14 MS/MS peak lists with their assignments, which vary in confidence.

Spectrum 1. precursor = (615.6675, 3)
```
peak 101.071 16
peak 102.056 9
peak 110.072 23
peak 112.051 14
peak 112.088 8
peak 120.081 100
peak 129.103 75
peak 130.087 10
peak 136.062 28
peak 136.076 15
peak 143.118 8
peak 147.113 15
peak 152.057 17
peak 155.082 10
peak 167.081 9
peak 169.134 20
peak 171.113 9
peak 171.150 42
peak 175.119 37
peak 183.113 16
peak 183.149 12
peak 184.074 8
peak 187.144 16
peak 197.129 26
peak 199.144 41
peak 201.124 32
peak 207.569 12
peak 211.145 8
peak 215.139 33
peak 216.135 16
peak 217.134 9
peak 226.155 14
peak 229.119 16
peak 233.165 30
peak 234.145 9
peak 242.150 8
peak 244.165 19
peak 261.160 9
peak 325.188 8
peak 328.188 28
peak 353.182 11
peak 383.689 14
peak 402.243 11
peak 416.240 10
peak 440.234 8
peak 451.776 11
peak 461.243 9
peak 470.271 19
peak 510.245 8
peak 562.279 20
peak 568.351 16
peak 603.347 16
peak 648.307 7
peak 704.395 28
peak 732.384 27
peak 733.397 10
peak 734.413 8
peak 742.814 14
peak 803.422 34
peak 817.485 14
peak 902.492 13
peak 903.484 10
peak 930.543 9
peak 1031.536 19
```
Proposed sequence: KPASLAPS(ph)PVITGSSKPK [0.85]
Order taken from the database: K1-P2, A3-A6, P7-V10, G13-K16
Assigned peaks:
129.103 y1-18
130.087 y1-17
147.113 y1
226.155 b2
244.165 y2
416.240 b9-98(2+)
568.351 b6
603.347 y6
704.395 y7
734.413 b8-98
817.485 y8
930.543 b10-98

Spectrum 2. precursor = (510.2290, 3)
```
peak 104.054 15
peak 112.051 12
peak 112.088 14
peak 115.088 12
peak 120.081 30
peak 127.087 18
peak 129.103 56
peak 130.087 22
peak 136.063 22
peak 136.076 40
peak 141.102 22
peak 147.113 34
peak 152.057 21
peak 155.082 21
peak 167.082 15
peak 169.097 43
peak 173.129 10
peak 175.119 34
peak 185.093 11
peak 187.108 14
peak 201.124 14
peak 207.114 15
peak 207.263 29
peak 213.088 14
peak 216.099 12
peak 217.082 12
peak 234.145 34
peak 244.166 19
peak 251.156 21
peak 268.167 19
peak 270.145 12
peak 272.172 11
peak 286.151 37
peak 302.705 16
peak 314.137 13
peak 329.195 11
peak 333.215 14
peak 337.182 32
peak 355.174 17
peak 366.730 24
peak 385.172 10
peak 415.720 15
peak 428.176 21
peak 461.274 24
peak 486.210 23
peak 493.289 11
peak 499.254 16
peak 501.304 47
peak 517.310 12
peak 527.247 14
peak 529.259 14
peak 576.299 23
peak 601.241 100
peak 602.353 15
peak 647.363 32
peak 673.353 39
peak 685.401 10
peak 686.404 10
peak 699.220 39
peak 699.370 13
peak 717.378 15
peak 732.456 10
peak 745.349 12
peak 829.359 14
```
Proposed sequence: RES(ph)MDIDTPAVSK [0.99]
Order taken from the database: R1-E2, S3-D5, P9-A10
Assigned peaks:
104.054 imm(M)
112.088 imm(R-17)
129.103 y1-18
130.087 y1-17
147.113 y1
234.145 y2
251.156 y5(2+)
268.167 int. PAV
270.145 int. TPA
286.151 b2
314.137 int. DTP
333.215 y3
355.174 b3-98
385.172 int. DTPA
486.210 b4-98
501.304 y5
601.241 b5-98
602.353 y6
699.220 b5
699.370 y7-18
717.378 y7
829.359 b7-98

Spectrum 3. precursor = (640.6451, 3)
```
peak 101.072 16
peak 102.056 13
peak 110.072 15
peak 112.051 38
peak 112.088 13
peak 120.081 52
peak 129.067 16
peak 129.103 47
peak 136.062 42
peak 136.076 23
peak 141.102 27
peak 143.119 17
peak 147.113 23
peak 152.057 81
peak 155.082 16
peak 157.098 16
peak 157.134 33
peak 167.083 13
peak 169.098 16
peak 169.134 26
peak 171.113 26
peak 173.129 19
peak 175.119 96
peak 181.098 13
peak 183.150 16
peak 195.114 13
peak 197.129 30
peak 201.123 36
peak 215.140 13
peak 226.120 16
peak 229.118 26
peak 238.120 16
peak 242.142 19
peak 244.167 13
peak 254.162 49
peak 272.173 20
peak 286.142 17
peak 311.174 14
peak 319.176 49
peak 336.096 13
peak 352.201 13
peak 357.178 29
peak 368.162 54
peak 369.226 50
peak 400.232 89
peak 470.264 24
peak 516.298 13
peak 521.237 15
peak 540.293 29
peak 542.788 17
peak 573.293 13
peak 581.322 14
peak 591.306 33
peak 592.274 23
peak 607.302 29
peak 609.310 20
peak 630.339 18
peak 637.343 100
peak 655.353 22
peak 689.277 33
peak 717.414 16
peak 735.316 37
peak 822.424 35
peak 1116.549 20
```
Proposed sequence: LDLGAISSSGVGGAPGT(ph)PQR [0.90]
Order taken from the database: L1-D2, L3-A5, I6-A14, P15-T17, P18-Q19
Assigned peaks:
101.072 imm(Q)
112.088 imm(R-17)
175.119 y1
201.123 a2
226.120 int. GAP
229.118 b2
242.142 y4-98(2+)
286.142 int. DLG
319.176 y6-98(2+)
336.096 int. PGT(ph)
357.178 int. DLGA
368.162 y6(2+)
400.232 y3
470.264 b5
540.293 y5-98
637.343 y6-98
735.316 y6
822.424 y9-98

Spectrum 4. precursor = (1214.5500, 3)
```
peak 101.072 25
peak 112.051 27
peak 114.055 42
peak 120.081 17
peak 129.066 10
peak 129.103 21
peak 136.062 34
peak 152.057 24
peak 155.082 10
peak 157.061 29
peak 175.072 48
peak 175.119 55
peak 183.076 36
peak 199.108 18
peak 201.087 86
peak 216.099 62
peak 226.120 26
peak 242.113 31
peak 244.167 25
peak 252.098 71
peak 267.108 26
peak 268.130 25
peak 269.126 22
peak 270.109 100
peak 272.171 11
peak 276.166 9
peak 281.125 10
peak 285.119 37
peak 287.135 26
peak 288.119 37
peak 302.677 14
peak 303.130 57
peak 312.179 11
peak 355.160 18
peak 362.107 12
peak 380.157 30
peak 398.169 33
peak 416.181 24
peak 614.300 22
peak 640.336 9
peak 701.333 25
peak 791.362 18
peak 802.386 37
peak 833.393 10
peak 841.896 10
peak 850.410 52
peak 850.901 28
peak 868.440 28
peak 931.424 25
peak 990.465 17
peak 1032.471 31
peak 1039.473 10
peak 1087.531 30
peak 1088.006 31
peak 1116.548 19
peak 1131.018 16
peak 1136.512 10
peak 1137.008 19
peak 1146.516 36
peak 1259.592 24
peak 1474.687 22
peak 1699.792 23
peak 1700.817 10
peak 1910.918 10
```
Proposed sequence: (ac)-ASSQPTSSGPILDSPPS(ph)PNPQSQLNTETSSSQHR [0.99]
Order taken from the database: P5-S14, P15-N19, P20-Q21, S22-Q23, S30-Q32
Assigned peaks:
101.072 imm(Q)
114.055 b1
155.082 int. GP
157.061 int. SS-18
175.072 int. SS
175.119 y1
183.076 b2-18
199.108 int. PT
201.087 b2
216.099 int. SQ
226.120 int. QP
242.113 int. SGP
270.109 b3-18
285.119 int. SSQ-18
288.119 b3
303.130 int. SSQ
312.179 y2
398.169 b4-18
416.181 b4
614.300 y5
701.333 y6
802.386 y7
841.896 y15-17(2+)
850.410 y15(2+)
931.424 y8
990.465 y18-98(2+)
1032.471 y9
1136.512 y20(2+)
1137.008 y20(2+)+i
1146.516 y10
1259.592 y11
1474.687 y13
1699.792 y15

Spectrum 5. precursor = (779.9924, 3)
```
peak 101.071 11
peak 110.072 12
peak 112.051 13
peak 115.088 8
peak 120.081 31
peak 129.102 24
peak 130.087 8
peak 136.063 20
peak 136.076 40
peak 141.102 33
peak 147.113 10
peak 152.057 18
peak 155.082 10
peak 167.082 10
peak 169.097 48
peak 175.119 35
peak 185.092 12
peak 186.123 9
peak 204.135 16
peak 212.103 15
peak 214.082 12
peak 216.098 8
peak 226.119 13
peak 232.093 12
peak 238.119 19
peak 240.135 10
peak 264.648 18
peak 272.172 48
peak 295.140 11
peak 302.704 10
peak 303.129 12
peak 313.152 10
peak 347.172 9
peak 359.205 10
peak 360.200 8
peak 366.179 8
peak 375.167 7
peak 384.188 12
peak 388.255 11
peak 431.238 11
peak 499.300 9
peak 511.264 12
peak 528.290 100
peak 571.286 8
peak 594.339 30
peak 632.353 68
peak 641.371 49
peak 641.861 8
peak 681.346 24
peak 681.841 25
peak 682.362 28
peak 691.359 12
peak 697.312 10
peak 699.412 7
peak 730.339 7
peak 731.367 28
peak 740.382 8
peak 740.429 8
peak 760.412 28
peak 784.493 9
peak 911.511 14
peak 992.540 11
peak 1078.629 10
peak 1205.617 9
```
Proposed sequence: SSGAST(ph)PNYGM(ox)DYGNVLPAGQR [0.40]; alternatively SSGASTPNYGM(ox)DY(ph)GNVLPAGQR [0.30]; alternatively SSGASTPNY(ph)GM(ox)DYGNVLPAGQR [0.10]; alternatively SSGAS(ph)TPNYGM(ox)DYGNVLPAGQR [0.10]
Localization is not certain.
Assigned peaks (top candidate):
101.071 imm(Q)
136.076 imm(Y)
175.119 y1
214.082 b3-18
216.098 int. SGA
226.119 int. PAG
232.093 b3
264.648 y5(2+)
303.129 b4
360.200 y3
375.167 int. PNY
431.238 y4
511.264 y5-17
528.290 y5
641.371 y6
740.429 y7
911.511 y9

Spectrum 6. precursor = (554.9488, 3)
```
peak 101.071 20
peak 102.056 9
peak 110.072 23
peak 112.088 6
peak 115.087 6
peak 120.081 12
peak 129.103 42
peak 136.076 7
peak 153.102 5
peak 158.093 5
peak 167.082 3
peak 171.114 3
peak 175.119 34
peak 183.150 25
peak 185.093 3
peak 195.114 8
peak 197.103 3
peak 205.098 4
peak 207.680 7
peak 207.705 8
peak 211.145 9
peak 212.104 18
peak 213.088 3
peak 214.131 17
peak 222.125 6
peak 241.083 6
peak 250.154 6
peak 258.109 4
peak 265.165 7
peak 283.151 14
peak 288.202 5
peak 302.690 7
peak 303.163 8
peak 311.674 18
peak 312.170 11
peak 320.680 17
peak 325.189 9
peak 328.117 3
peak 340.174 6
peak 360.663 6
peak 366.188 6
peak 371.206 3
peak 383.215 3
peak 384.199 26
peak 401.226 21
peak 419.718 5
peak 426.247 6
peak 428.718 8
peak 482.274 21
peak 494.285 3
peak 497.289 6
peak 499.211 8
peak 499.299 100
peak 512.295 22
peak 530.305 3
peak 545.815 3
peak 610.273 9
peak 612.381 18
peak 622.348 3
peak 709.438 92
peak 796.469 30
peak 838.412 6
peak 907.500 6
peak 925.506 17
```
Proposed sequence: RGS(ph)TKQESPLPNIR [0.85]; alternatively RGST(ph)KQESPLPNIR [0.15]
Localization is not certain.
Order taken from the database: R1-G2, S3-K5, P11-N12
Assigned peaks (top candidate):
101.071 imm(Q)
102.056 imm(E)
112.088 imm(R-17)
158.093 y1-17
167.082 int. SP-18
175.119 y1
183.150 int. PL-28
185.093 int. SP
197.103 b2-17
211.145 int. PL
212.104 int. PN
214.131 b2
250.154 y4(2+)
258.109 int. QE
283.151 b3-98
288.202 y2
320.680 b6-98(2+)
325.189 int. LPN
360.663 b6-18(2+)
384.199 b4-98
428.718 b8-98(2+)
482.274 y4-17
499.299 y4
512.295 b5-98
610.273 b5
612.381 y5
709.438 y6
796.469 y7
907.500 y8-18
925.506 y8

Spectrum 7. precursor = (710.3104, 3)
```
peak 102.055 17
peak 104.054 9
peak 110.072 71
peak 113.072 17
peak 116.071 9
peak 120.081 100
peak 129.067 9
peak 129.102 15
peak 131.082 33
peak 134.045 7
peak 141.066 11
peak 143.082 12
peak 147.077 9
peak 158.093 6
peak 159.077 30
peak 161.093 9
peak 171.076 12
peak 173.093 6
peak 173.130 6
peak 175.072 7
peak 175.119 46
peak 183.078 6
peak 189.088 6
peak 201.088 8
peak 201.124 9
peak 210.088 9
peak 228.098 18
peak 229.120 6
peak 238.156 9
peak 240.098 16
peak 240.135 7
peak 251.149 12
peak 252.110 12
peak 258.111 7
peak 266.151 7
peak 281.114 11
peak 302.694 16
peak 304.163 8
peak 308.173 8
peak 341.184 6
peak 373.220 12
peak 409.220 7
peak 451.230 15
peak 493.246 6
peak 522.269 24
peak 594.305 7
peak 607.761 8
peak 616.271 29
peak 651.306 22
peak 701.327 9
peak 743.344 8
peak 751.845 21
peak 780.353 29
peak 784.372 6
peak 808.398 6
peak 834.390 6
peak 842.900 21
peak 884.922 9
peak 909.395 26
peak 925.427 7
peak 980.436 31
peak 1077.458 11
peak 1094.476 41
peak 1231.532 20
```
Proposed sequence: ASSTS(ph)LTGLHNAEEEAFER [0.85]; alternatively ASS(ph)TSLTGLHNAEEEAFER [0.10]
Localization is not certain.
Order taken from the database: A1-S2, S3-S5, G8-L9
Assigned peaks (top candidate):
102.055 imm(E)
110.072 imm(H)
120.081 imm(F)
131.082 a2
141.066 b2-18
147.077 int. SS-28
158.093 y1-17
159.077 b2
161.093 int. ST-28
171.076 int. ST-18
173.093 int. AE-28
175.072 int. SS
175.119 y1
183.078 int. AE-18
189.088 int. ST
201.088 int. AE
228.098 b3-18
251.149 int. LH
252.110 int. HN
304.163 y2
308.173 int. GLH
409.220 int. TGLH
451.230 y3
522.269 y4
607.761 y10-17(2+)
616.271 y10(2+)
651.306 y5
701.327 y12(2+)
743.344 y13-17(2+)
751.845 y13(2+)
780.353 y6
808.398 y14(2+)
842.900 y15-98(2+)
909.395 y7
980.436 y8
1077.458 y9-17
1094.476 y9
1231.532 y10

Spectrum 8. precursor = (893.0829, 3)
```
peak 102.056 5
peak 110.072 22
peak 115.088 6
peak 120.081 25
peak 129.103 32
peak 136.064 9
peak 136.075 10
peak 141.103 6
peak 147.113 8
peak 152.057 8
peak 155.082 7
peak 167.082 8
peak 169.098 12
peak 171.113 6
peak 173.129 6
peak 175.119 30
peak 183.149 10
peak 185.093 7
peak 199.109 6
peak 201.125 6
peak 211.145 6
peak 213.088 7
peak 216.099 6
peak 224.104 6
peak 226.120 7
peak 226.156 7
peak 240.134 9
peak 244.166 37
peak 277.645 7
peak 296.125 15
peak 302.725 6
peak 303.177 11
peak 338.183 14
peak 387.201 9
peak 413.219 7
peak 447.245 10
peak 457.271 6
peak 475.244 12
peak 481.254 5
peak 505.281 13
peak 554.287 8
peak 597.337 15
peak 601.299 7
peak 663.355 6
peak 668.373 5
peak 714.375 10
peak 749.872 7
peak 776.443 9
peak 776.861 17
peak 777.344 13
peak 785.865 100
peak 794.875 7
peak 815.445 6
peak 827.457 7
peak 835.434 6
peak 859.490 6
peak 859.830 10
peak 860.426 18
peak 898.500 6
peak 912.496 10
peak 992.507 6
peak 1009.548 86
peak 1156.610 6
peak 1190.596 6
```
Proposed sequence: RGSRDAGPLS(ph)AGSSSSDPPFAPIPDR [0.45]; alternatively RGS(ph)RDAGPLSAGSSSSDPPFAPIPDR [0.15]; alternatively RGSRDAGPLSAGSSSS(ph)DPPFAPIPDR [0.05]; alternatively RGSRDAGPLSAGS(ph)SSSDPPFAPIPDR [0.05]
Localization is not certain.
Assigned peaks (top candidate):
120.081 imm(F)
141.103 int. AP-28
155.082 int. GP
169.098 int. AP
175.119 y1
183.149 int. PL-28
185.093 int. DP-28
211.145 int. PL
213.088 int. DP
216.099 int. AGS
226.120 int. AGP
277.645 b5-18(2+)
387.201 y3
413.219 int. PPFA
457.271 b4
505.281 y9(2+)
554.287 b5-18
597.337 y5
668.373 y6
777.344 b16(2+)
785.865 b17-98(2+)
815.445 y7
860.426 p-98(3+)
912.496 y8
992.507 y9-17
1009.548 y9

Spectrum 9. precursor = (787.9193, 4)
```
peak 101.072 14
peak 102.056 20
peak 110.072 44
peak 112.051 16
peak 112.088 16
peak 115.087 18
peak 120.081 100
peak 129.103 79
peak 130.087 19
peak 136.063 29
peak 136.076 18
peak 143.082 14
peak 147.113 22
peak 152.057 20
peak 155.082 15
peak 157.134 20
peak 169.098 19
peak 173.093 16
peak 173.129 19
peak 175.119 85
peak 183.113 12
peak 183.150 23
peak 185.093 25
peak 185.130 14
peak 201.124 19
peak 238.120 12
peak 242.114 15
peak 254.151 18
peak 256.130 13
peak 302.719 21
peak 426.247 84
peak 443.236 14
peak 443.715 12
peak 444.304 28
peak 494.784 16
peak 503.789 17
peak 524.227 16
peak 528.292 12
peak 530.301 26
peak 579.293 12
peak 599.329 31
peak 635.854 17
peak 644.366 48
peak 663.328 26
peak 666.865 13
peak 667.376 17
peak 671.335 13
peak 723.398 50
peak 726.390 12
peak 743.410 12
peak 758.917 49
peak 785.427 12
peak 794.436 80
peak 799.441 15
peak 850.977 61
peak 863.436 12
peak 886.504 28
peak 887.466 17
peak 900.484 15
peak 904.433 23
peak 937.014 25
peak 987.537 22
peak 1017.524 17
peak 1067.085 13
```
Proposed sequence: RS(ph)SIPPSVLSATTAIAAGTPGVYKPSDLRR [0.50]; alternatively RSS(ph)IPPSVLSATTAIAAGTPGVYKPSDLRR [0.45]
Localization is not certain.
Assigned peaks (top candidate):
112.088 imm(R-17)
115.087 int. AA-28
136.076 imm(Y)
143.082 int. AA
155.082 int. PG
157.134 int. AI-28
173.093 int. AT
173.129 int. SI-28
175.119 y1
183.113 int. SI-18
185.093 int. PS
185.130 int. AI
201.124 int. SI
238.120 int. GTP-18
254.151 int. PGV
256.130 int. GTP
426.247 b4-98
443.715 b8-18(2+)
444.304 y3
503.789 b10-98(2+)
524.227 b4
579.293 b11-18(2+)
635.854 y11-17(2+)
644.366 y11(2+)
723.398 y13(2+)
726.390 y6-17
743.410 y6
758.917 y14(2+)
785.427 y15-18(2+)
794.436 y15(2+)
850.977 y16(2+)
886.504 y17(2+)
904.433 b8
937.014 y18(2+)
987.537 y19(2+)
1017.524 b9

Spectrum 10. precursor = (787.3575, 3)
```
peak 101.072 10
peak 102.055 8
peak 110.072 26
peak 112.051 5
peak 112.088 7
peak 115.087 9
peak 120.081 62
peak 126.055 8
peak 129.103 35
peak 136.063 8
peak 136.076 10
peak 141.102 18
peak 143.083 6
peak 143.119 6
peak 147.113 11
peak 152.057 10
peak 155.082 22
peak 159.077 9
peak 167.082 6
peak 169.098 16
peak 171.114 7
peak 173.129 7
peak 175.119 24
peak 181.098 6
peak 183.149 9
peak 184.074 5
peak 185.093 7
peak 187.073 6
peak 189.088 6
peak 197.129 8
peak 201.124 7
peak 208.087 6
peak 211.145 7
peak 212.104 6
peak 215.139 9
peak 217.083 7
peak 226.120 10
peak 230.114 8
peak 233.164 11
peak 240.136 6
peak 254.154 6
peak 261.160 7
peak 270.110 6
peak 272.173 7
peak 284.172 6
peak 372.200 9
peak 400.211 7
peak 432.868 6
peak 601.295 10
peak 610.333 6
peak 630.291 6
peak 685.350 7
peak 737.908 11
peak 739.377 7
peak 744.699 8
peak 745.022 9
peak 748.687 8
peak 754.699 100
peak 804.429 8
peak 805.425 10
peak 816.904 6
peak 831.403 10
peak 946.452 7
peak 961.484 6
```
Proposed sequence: ISREDYEVGAQLRDEEAGS(ph)R [0.90]
Order taken from the database: I1-S2, R3-D5, Y6-D14, E15-S19
Assigned peaks:
101.072 imm(Q)
102.055 imm(E)
112.088 imm(R-17)
136.076 imm(Y)
173.129 a2
175.119 y1
201.124 b2
372.200 y4-98
601.295 b5
630.291 y6-98
685.350 y13-98(2+)
754.699 p-98(3+)
816.904 b14(2+)
831.403 y15-98(2+)

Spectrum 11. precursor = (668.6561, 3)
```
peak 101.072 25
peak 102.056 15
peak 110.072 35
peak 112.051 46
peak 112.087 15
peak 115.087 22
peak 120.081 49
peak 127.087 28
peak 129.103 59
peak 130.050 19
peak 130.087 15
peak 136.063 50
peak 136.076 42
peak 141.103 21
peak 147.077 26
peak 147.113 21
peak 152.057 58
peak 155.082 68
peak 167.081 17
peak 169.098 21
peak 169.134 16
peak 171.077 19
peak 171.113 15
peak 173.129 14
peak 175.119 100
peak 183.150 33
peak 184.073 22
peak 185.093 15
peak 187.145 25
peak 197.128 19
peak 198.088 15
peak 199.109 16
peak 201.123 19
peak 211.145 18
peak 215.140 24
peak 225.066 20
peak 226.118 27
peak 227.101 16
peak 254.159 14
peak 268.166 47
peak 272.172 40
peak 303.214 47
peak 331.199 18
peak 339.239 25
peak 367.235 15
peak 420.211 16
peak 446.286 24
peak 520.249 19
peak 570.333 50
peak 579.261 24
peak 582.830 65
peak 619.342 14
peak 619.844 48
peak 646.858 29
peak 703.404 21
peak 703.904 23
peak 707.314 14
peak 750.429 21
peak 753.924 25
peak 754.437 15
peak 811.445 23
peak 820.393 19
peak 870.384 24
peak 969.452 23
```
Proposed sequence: S(ph)TNDTIQPERPGVPEKR [0.60]; alternatively ST(ph)NDTIQPERPGVPEKR [0.35]
Localization is not certain.
Assigned peaks (top candidate):
101.072 imm(Q)
102.056 imm(E)
112.087 imm(R-17)
171.077 b2-98
175.119 y1
303.214 y2
582.830 y10(2+)
646.858 y11(2+)
703.404 y12(2+)
703.904 y12(2+)+i
753.924 y13(2+)
811.445 y14(2+)

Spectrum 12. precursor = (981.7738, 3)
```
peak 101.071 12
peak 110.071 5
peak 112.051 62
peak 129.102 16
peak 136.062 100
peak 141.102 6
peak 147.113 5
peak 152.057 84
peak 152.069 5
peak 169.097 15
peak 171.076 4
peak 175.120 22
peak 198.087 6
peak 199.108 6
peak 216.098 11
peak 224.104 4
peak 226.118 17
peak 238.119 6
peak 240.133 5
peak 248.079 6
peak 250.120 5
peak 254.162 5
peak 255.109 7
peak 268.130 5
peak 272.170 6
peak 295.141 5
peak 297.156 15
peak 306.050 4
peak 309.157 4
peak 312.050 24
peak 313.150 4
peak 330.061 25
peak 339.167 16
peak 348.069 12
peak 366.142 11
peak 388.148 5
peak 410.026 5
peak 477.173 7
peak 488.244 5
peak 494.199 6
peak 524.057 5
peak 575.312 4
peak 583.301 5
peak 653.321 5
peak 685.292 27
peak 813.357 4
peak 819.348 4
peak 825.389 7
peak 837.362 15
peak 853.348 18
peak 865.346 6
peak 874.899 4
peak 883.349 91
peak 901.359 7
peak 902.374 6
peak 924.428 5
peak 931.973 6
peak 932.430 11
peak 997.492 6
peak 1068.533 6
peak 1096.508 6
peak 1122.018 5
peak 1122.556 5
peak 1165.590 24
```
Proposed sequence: T(ph)SSASQQNQNPAQPTSAPAATSYASAAGAK [0.15]; alternatively TS(ph)SASQQNQNPAQPTSAPAATSYASAAGAK [0.10]; alternatively TSSAS(ph)QQNQNPAQPTSAPAATSYASAAGAK [0.10]; alternatively TSSASQQNQNPAQPTS(ph)APAATSYASAAGAK [0.10]
Localization is not certain.
Assigned peaks (top candidate):
101.071 imm(Q)
129.102 y1-18
147.113 y1
171.076 b2-98
575.312 y7
583.301 y13(2+)
653.321 y15-18(2+)
997.492 y11
1068.533 y12
1165.590 y13

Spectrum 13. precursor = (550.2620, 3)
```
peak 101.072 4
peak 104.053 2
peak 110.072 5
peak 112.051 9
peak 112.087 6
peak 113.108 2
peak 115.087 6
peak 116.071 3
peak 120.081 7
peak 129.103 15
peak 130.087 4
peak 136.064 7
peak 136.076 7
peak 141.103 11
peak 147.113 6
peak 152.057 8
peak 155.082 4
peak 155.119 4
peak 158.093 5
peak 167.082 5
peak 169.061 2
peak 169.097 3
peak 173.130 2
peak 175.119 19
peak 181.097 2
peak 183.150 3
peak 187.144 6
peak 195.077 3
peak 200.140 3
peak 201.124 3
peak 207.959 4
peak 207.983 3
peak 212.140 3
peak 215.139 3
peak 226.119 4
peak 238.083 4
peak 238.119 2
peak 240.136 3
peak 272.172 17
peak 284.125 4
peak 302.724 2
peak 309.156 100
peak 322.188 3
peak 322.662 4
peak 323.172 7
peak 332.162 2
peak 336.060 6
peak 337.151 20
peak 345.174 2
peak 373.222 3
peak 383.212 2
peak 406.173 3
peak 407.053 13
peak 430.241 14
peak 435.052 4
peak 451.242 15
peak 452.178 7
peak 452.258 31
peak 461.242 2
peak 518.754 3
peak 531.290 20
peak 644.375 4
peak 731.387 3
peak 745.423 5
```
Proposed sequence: KATAT(ph)S(ph)IATITGPTR [0.35]; alternatively KAT(ph)ATS(ph)IATITGPTR [0.35]; alternatively KAT(ph)AT(ph)SIATITGPTR [0.10]
Localization is not certain.
Assigned peaks (top candidate):
112.087 imm(R-17)
158.093 y1-17
175.119 y1
200.140 b2
373.222 y3
430.241 y4
531.290 y5
644.375 y6
745.423 y7

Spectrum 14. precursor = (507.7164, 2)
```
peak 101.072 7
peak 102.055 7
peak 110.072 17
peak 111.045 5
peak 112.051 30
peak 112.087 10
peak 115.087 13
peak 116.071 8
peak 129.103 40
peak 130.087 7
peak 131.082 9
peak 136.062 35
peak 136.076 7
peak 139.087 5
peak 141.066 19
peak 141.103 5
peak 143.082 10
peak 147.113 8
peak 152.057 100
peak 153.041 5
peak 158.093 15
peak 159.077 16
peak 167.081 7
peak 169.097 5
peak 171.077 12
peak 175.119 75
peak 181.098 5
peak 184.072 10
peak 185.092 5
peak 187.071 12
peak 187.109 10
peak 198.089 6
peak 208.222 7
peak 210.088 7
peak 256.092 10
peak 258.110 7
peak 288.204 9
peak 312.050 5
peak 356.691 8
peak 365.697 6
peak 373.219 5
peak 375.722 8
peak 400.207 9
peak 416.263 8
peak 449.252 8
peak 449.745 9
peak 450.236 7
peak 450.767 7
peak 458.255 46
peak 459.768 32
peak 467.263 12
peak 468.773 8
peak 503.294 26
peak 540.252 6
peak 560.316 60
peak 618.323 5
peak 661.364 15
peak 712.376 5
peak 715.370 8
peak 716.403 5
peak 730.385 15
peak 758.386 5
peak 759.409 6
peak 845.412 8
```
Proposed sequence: ADS(ph)TGSQLR [0.99]
Order taken from the database: A1-D2
Assigned peaks:
101.072 imm(Q)
112.087 imm(R-17)
158.093 y1-17
159.077 a2
175.119 y1
187.071 b2
256.092 b3-98
288.204 y2
365.697 y7-98(2+)
416.263 y3
503.294 y4
560.316 y5
661.364 y6
730.385 y7-98
845.412 y8-98

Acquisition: Organism(s): Neurospora crassa. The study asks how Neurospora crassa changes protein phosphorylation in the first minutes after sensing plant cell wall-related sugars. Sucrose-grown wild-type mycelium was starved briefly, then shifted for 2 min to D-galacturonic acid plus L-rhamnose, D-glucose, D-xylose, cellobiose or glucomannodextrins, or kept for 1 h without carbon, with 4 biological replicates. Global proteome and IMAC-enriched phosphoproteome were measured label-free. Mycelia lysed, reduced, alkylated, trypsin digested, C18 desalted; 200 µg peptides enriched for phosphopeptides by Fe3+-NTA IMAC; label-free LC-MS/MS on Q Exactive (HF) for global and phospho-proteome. Protein cleavage by trypsin.